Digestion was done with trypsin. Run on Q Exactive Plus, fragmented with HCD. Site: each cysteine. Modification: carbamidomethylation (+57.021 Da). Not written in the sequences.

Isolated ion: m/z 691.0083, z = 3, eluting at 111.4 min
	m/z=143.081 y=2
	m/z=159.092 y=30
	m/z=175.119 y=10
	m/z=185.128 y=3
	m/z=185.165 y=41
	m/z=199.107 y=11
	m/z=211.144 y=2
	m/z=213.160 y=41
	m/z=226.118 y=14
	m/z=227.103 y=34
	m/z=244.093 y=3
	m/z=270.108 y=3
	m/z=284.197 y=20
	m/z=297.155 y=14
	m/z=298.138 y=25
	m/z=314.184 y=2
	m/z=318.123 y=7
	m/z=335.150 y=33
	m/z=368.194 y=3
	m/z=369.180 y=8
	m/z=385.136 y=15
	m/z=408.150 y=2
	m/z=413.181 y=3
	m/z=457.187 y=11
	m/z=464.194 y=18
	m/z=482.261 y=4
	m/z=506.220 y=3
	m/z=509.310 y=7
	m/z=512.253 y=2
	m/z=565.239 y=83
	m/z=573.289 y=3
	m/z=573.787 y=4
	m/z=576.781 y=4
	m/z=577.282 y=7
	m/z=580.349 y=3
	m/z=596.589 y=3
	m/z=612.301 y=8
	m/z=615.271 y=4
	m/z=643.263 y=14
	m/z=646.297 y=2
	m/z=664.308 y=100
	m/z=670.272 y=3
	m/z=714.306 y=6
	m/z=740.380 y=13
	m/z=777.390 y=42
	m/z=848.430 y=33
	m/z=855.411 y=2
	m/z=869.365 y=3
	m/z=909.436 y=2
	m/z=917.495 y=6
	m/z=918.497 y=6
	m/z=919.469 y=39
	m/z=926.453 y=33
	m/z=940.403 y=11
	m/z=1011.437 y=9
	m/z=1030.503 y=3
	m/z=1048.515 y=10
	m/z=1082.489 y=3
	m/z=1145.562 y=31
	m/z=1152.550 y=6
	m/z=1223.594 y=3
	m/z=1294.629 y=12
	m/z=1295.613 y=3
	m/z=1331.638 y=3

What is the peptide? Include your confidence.
LVAPQACWPEAALVTECR
Chance of being right: 99%

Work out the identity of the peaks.
664.308 -> y5; 565.239 -> y4; 777.390 -> y6; 185.165 -> a2; 213.160 -> b2; 919.469 -> y8; 227.103 -> internal PE; 848.430 -> y7; 335.150 -> y2; 926.453 -> b8; 1145.562 -> y10; 159.092 -> W immonium; 298.138 -> internal PEA; 284.197 -> b3; 464.194 -> y3; 226.118 -> internal PQ; 643.263 -> internal PQACW; 297.155 -> internal APQ; 740.380 -> b7; 1294.629 -> b12; 457.187 -> internal PQAC; 199.107 -> internal PE-CO; 1048.515 -> y9; 175.119 -> y1; 369.180 -> internal PEAA; 318.123 -> y2-NH3; 509.310 -> b5; 1152.550 -> b10; 482.261 -> internal PEAAL; 573.787 -> y10++ isotope; 368.194 -> internal APQA; 413.181 -> internal WPE; 573.289 -> y10++; 1331.638 -> y11; 580.349 -> b6; 1223.594 -> b11; 1030.503 -> y9-H2O; 185.128 -> internal AL; 909.436 -> b8-NH3; 646.297 -> y5-H2O; 143.081 -> internal AA

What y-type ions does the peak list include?
y1, y2, y3, y4, y5, y6, y7, y8, y9, y10 and y11.